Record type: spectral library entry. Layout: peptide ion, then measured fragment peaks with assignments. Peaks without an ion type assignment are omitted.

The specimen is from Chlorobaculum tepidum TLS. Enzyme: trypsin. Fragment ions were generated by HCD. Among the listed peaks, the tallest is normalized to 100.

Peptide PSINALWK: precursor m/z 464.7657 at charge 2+
183.112 / 7 (int SI-18)
185.092 / 76 (b2)
186.087 / 18 (int NA)
201.123 / 13 (int SI)
228.134 / 16 (int IN)
280.166 / 23 (b3-18)
298.174 / 10 (b3)
299.171 / 71 (int INA)
315.166 / 32 (int SIN)
315.184 / 6 (y2-18)
333.192 / 100 (y2)
386.203 / 59 (int SINA)
412.219 / 13 (b4)
412.254 / 8 (int INAL)
446.276 / 24 (y3)
455.261 / 17 (a5)
483.257 / 31 (b5)
517.313 / 16 (y4)
631.356 / 28 (y5)
744.440 / 29 (y6)
831.471 / 76 (y7)
832.475 / 77 (y7 isotope)
How sure: near certain